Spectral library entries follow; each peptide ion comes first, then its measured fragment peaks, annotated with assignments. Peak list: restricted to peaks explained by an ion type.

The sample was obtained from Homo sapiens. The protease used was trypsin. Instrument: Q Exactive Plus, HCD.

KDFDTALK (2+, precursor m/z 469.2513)
120.080  9.16 [imm F]
129.102  77.10 [y1-18]
130.086  26.81 [y1-17]
147.113  43.73 [y1]
227.100  14.11 [b2-17]
244.131  15.72 [b2]
260.197  35.45 [y2]
432.279  17.16 [y4]
460.740  34.72 [parent-17^2+]
479.176  17.97 [internal DFDT]
506.219  15.65 [b4]
678.315  16.82 [b6]
694.381  38.65 [y6]
791.402  22.19 [b7]
809.401  100.00 [y7]
Match probability: 0.99

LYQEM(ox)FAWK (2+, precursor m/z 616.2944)
120.080  7.40 [imm F]
129.102  10.09 [y1-18]
130.086  8.18 [y1-17]
136.076  82.62 [imm Y]
147.113  13.87 [y1]
159.092  5.15 [imm W]
249.159  100.00 [a2]
277.154  14.44 [b2]
292.129  8.57 [internal YQ]
333.194  16.10 [y2]
404.231  14.71 [y3]
469.214  18.23 [y7-18^2+]
551.304  16.85 [y4]
634.343  8.17 [y5-64]
698.328  10.47 [y5]
763.380  26.00 [y6-64]
827.380  25.15 [y6]
937.429  8.94 [y7-18]
938.411  36.94 [y7-17]
955.444  45.97 [y7]
1118.508  15.34 [y8]
Match probability: 0.99